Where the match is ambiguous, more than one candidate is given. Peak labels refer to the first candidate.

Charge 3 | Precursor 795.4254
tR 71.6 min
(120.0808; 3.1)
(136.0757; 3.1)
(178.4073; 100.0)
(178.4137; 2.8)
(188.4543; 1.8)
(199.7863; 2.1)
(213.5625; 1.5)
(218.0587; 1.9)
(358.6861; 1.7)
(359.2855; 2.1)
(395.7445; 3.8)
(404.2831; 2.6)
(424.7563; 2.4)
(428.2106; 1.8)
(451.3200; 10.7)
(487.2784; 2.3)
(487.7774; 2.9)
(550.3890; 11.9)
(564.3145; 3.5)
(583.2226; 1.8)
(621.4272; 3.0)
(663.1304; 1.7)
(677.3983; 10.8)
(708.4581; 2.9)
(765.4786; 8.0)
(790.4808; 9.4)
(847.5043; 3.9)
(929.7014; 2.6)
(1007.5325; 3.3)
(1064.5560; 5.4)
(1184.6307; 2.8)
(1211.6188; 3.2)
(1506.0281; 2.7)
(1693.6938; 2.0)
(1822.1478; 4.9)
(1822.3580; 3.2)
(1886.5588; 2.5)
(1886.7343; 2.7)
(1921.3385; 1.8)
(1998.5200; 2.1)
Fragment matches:
550.3890 y2
677.3983 b3
451.3200 y1
790.4808 b4
765.4786 y5
1064.5560 b7
847.5043 b5
564.3145 b2
1007.5325 b6
1211.6188 b8
120.0808 imm. F
136.0757 imm. Y
621.4272 y3
708.4581 y4
404.2831 b1
Call: [TMTpro]-VC[Carbamidomethyl]LIGC[Carbamidomethyl]GFSTGYGSAVK[TMTpro]
Confidence: 0.99
Molecular formula: C93[13C]14H172N22[15N]4O30S2
Monoisotopic mass: 2383.2525 Da
Matched intensity: 35%
Bond coverage: 13 of 16
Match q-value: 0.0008

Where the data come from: The sample derives from Homo sapiens. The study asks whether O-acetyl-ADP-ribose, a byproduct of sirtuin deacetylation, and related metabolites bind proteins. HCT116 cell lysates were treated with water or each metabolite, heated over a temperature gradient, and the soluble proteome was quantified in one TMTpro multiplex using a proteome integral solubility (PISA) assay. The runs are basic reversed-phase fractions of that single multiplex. The sample: strain: HCT116; material: cell lysate; extract: soluble fraction after 48-58 °C heat gradient; multiplexed treatments: water control, O-acetyl-ADP-ribose, ADP-ribose, nicotinamide, NAD, AMP (1 mM each). Digest: trypsin. Instrument used: Orbitrap Fusion Lumos. Fragmentation used: HCD.